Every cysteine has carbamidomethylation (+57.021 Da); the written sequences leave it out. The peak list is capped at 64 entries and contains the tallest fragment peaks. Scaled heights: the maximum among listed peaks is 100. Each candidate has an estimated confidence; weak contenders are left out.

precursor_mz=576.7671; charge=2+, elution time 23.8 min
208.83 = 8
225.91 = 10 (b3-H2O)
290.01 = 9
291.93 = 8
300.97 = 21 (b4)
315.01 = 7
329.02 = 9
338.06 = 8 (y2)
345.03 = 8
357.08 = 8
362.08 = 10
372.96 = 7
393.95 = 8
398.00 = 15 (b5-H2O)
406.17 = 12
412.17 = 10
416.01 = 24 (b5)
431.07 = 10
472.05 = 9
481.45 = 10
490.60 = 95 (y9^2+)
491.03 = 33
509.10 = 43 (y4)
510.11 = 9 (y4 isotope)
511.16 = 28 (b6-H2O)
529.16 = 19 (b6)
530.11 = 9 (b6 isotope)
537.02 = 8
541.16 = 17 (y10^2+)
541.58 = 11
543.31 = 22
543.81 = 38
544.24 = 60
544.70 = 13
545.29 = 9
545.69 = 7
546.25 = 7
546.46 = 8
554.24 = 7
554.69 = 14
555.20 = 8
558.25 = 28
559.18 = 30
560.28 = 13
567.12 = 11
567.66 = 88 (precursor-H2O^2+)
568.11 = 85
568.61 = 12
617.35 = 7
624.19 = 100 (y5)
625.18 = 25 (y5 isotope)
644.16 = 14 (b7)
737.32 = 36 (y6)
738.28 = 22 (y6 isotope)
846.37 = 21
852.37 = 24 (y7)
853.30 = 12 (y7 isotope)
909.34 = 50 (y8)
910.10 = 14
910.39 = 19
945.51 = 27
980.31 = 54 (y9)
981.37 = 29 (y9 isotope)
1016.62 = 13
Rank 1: ATAGDIDGNYR
Confidence: confident
Mass error: -0.9 ppm
Matched intensity: 53%
Bond coverage: 8 of 10
Precursor neutral mass: 1151.520 Da
Stretches of unproven order: G8-N9, Y10-R11

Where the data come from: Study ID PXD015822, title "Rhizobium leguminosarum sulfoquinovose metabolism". Sample species: Rhizobium cf. leguminosarum. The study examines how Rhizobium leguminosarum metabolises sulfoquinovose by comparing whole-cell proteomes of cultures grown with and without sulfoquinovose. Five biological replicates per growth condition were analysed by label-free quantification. Experimental condition: material: whole cell lysate; treatment: sulfoquinovose. Digestion was done with trypsin. Spectra were recorded on LTQ Orbitrap Elite using CID fragmentation. Fragments were measured at unit resolution, so match them within 0.5 m/z.